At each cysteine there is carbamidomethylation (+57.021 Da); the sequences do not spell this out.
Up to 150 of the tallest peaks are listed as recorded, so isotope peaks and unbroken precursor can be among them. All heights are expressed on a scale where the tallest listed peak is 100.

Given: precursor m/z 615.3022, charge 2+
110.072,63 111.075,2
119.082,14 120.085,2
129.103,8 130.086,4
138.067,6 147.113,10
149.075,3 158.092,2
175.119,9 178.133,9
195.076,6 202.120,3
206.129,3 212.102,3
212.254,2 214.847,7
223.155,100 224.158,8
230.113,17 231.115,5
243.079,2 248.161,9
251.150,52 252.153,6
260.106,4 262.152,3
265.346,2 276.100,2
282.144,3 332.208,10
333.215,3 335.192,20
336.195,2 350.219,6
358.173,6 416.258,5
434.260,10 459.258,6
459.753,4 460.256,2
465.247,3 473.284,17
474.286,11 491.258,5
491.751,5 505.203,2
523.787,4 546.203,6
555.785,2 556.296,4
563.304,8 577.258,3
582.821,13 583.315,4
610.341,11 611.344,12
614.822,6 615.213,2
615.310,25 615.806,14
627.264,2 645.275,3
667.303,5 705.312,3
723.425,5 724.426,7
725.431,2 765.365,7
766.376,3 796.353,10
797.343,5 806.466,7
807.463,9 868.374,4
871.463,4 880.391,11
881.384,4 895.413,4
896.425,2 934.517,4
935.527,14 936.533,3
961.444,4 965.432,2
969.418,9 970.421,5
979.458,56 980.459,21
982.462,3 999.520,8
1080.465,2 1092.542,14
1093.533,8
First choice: HIVDSDEVSTK
ID confidence: 99%
Molecular formula: C51H84N14O21; Theoretical neutral mass: 1228.5935 Da; Precursor mass error: -3.0 ppm; Share of listed intensity explained: 54%; Bond coverage: 9 of 10; Neutral mass: 1228.590 Da; Order not fixed by the main ion series: S5-D6
Fragment matches: y1 = 147.113 | y2 = 248.161 | y3 = 335.192 | y4 = 434.260 | y5 = 563.304 | y7 = 765.365 | y8 = 880.391 | y9 = 979.458 | y10 = 1092.542 | b2 = 251.150 | b3 = 350.219 | b4 = 465.247 | b6 = 667.303 | b7 = 796.353 | b8 = 895.413 | y1-H2O = 129.103 | y1-NH3 = 130.086 | y9-H2O = 961.444 | b3-H2O = 332.208 | a2 = 223.155 | Imm-H = 110.072 | Imm-H isotope = 111.075 | a2 isotope = 224.158 | b2 isotope = 252.153 | b3-H2O isotope = 333.215 | y3 isotope = 336.195 | y7 isotope = 766.376 | y9 isotope = 980.459

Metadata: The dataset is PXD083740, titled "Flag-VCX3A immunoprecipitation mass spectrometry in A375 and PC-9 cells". The sample analysed here came from Homo sapiens. Sample conditions: material: nuclear extract; genotype: doxycycline-inducible 3xFlag-VCX3A; extract: anti-Flag immunoprecipitate. The sample was digested using trypsin. Fragmentation: HCD; instrument: Q Exactive HF.